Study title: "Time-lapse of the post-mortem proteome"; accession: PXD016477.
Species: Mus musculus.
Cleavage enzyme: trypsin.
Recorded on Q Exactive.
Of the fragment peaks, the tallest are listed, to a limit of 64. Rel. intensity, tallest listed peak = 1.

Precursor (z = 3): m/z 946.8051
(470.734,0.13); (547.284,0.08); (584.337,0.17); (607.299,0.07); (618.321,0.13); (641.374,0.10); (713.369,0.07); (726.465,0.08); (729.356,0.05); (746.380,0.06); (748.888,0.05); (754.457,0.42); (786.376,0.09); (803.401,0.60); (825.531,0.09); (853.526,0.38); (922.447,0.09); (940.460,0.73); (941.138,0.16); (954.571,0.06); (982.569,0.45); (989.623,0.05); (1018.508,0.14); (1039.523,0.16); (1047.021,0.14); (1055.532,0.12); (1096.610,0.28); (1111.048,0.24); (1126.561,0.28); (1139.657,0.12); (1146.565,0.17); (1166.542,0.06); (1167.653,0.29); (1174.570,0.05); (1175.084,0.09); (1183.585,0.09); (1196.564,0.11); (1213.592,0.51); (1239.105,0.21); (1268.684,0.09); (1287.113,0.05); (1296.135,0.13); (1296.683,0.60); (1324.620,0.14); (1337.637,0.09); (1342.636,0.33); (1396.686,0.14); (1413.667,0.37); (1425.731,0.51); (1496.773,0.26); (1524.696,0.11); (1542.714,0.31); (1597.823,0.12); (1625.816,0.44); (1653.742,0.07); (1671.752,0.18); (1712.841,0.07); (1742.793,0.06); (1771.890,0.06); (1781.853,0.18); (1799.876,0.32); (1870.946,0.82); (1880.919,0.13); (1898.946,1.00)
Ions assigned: 547.284 (y(5)), 618.321 (y(6)), 746.380 (y(7)), 803.401 (y(8)), 940.460 (y(9)), 470.734 (y(9)++), 1039.523 (y(10)), 1126.561 (y(11)), 1213.592 (y(12)), 607.299 (y(12)++), 1342.636 (y(13)), 1413.667 (y(14)), 1542.714 (y(15)), 1671.752 (y(16)), 1742.793 (y(17)), 641.374 (b(6)), 754.457 (b(7)), 853.526 (b(8)), 982.569 (b(9)), 1096.610 (b(10)), 1167.653 (b(11)), 1296.683 (b(12)), 1425.731 (b(13)), 713.369 (b(13)++), 1496.773 (b(14)), 748.888 (b(14)++), 1625.816 (b(15)), 1712.841 (b(16)), 1799.876 (b(17)), 1898.946 (b(18)), 1018.508 (b(19)++), 1047.021 (b(20)++), 1111.048 (b(21)++), 1146.565 (b(22)++), 1175.084 (b(23)++), 1239.105 (b(24)++), 1296.135 (b(25)++), 729.356 (y(7)-NH3), 786.376 (y(8)-NH3), 922.447 (y(9)-H2O), 1196.564 (y(12)-NH3), 1324.620 (y(13)-H2O), 1524.696 (y(15)-H2O), 1653.742 (y(16)-H2O), 1781.853 (b(17)-H2O), 1880.919 (b(18)-H2O), 1287.113 (b(25)-H2O++), 1337.637 (b(26)-H2O++), 726.465 (a(7)), 825.531 (a(8)), 954.571 (a(9)), 1139.657 (a(11)), 1597.823 (a(15)), 1771.890 (a(17)), 1870.946 (a(18)), 941.138 (parent-NH3+++)
Top candidate: IRSQVGIVENAEEAESSVHGQAGQNTK
Confidence in the match: 0.99
Formula: C116H192N38O45; Calculated monoisotopic mass: 2837.3904 Da; Precursor error: +1.1 ppm; Matched intensity: 94%; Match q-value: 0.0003; From protein: Dentin sialophosphoprotein (Dspp, P97399); Taxon: Mus musculus; Precursor neutral mass: 2837.393 Da